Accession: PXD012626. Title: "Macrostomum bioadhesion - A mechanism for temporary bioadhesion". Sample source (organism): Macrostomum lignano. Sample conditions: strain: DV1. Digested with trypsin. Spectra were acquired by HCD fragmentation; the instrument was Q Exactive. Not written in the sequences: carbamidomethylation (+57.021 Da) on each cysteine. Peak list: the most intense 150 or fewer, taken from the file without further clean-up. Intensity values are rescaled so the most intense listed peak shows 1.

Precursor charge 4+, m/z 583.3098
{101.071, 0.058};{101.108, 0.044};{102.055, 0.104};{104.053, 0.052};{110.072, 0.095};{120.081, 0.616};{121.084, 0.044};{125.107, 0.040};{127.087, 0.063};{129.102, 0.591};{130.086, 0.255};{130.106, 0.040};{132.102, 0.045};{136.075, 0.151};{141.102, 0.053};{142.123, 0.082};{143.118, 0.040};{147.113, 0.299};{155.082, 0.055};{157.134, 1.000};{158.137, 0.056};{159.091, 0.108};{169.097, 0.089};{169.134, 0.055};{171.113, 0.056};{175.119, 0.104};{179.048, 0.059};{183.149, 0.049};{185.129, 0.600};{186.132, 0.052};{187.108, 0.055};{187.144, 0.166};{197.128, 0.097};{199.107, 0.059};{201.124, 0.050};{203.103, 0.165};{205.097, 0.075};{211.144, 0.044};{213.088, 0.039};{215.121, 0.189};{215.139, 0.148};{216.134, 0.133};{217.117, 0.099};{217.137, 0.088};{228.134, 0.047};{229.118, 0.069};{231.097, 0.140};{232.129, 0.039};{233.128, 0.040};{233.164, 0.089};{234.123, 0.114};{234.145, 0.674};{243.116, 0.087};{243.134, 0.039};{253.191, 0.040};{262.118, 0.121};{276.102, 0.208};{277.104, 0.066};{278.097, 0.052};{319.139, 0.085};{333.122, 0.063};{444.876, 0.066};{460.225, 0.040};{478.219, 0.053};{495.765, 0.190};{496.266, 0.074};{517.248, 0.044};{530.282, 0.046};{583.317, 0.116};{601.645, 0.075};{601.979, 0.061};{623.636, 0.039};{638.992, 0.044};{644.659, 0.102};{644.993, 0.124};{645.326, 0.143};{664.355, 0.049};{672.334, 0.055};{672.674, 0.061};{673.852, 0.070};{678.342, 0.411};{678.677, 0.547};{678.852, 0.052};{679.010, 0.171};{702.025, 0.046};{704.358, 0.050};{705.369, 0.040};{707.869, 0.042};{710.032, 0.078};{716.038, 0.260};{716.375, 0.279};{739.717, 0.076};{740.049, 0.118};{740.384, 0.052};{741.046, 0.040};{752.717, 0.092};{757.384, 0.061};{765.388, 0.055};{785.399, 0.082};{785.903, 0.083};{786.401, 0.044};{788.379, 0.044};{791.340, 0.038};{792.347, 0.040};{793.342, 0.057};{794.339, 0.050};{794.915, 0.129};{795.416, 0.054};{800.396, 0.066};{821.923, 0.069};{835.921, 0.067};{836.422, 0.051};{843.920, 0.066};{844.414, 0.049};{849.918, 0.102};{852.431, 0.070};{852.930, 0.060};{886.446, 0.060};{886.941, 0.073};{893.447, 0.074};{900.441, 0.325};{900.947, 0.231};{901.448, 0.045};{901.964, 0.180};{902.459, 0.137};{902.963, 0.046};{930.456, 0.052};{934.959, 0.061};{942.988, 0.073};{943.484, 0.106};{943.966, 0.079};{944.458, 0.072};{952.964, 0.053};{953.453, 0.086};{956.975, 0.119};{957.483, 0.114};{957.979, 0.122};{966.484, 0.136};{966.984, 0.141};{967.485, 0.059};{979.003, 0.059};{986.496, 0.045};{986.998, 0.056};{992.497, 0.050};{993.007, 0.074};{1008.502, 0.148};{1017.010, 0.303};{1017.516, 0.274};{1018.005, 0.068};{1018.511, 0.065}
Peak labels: y1 at 147.113, y2 at 234.145, y9++ at 495.765, y12++ at 673.852, y14++ at 794.915, y14+++ at 530.282, y15++ at 852.431, y16++ at 901.964, y16+++ at 601.645, y17++ at 966.484, y17+++ at 644.659, y18++ at 1017.010, y18+++ at 678.342, y19+++ at 716.038, y20+++ at 739.717, b2 at 185.129, y1-H2O at 129.102, y1-NH3 at 130.086, y2-H2O at 216.134, y2-NH3 at 217.117, y15-NH3++ at 843.920, y16-NH3++ at 893.447, y18-NH3++ at 1008.502, a2 at 157.134, internal IT-CO at 187.144, internal IT-H2O at 197.128, internal EV-CO at 201.124, internal TE-CO at 203.103, internal TE-H2O at 213.088, internal IT at 215.139, internal EV at 229.118, internal TE at 231.097, internal LE at 243.134, Imm-K at 101.108, Imm-E at 102.055, y1-H2O isotope at 130.106, a2 isotope at 158.137, b2 isotope at 186.132, y9++ isotope at 496.266, y16+++ isotope at 601.979, y17+++ isotope at 644.993, y17+++ 2nd isotope at 645.326, y18+++ isotope at 678.677, y18+++ 2nd isotope at 679.010, y19+++ isotope at 716.375, y20+++ isotope at 740.049, y20+++ 2nd isotope at 740.384, y14++ isotope at 795.416, y15++ isotope at 852.930, y16++ isotope at 902.459, y16++ 2nd isotope at 902.963, y17++ isotope at 966.984, y17++ 2nd isotope at 967.485, y18++ isotope at 1017.516
Match: LAITEVDLERAESRLEAAESK
Estimated probability: 99%
PTMs: none | Molecular formula: C98H168N28O37 | Precursor error: -1.0 ppm | Explained intensity: 56% | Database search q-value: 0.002 | Order taken from the database: L8-E9, R10-E12, S13-E19